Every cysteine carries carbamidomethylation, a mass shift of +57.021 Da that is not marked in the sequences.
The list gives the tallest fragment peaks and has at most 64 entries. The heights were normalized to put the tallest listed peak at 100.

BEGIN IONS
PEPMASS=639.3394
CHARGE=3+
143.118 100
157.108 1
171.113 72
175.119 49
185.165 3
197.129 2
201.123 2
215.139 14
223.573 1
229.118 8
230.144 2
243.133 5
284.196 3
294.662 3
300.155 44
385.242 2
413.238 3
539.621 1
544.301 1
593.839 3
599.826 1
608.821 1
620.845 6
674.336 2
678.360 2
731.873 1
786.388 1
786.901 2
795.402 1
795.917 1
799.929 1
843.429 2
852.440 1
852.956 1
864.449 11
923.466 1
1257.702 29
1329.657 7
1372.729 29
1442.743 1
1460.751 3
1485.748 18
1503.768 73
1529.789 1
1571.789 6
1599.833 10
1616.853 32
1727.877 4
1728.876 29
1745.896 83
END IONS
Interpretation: AVEIMDAVLTREEQRR [99%]
Mods: none
Theoretical neutral mass: 1914.9945 Da
Precursor mass error: +1.0 ppm
Share of listed intensity explained: 94%
Cleavages seen: 10 of 15
Source protein: Acetylornithine and succinylornithine aminotransferase (argD1, A0A060HL43)
Location: 375-390
Residues the ladder does not order: A1-V2, L9-E12, Q14-R15
Annotation:
175.119 y1
230.144 y3(2+)
294.662 y4(2+)
544.301 y8(2+)
593.839 y9(2+)
1257.702 y10
1372.729 y11
1503.768 y12
1616.853 y13
539.621 y13(3+)
1745.896 y14
171.113 b2
300.155 b3
413.238 b4
157.108 y1-18
620.845 y10-17(2+)
678.360 y11-17(2+)
1485.748 y12-18
1599.833 y13-17
799.929 y13-18(2+)
1727.877 y14-18
1728.876 y14-17
864.449 y14-18(2+)
143.118 a2
385.242 a4
197.129 int. LT-18
201.123 int. VE-28
215.139 int. LT
229.118 int. VE
243.133 int. EI
284.196 int. AVL

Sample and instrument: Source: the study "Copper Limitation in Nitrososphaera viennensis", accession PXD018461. The material is from Nitrososphaera viennensis EN76. Sample details: strain: EN76; material: cells; treatment: copper limitation (TETA chelator); time: 13 days; extract: TRIzol protein extract. Proteins were subjected to digestion with trypsin. Measurements were performed with Q Exactive Plus as the instrument. These are deconvoluted peaks, so an ion of higher charge, the precursor included, can appear at its 1+ m/z.